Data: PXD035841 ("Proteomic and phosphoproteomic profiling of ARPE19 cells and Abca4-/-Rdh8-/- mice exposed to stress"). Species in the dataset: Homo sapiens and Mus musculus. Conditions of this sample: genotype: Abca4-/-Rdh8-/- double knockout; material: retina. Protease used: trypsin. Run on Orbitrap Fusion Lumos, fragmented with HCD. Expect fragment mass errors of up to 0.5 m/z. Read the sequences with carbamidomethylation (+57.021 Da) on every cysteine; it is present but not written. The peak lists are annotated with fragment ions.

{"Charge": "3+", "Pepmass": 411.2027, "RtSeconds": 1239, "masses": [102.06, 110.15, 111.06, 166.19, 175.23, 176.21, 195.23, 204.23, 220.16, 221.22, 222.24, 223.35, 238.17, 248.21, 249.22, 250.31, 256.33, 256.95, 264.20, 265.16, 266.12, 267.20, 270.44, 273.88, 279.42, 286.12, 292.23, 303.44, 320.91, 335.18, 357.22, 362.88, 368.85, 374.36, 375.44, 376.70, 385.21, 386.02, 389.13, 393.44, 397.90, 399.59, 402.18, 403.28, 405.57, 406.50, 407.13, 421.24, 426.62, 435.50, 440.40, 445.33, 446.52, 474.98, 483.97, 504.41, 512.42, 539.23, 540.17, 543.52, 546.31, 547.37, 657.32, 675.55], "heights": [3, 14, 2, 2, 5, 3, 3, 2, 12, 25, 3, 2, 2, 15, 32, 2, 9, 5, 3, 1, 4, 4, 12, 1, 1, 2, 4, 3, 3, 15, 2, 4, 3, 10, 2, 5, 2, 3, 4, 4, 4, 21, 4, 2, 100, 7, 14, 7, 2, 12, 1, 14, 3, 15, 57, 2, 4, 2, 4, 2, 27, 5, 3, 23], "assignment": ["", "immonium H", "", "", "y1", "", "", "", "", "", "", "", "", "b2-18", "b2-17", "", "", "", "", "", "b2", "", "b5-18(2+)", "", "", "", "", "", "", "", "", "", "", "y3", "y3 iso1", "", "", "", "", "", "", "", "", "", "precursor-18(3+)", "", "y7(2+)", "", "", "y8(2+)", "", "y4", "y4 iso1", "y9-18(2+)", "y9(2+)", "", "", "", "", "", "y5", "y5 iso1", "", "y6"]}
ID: QHPGHETAAQR
How sure: 0.99
Molecular formula: C50H78N20O17; Precursor error: +0.7 ppm; Backbone bonds with an ion: 8 of 10; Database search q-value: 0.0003; Observed mass: 1230.586 Da; Order taken from the database: Q1-H2, A9-Q10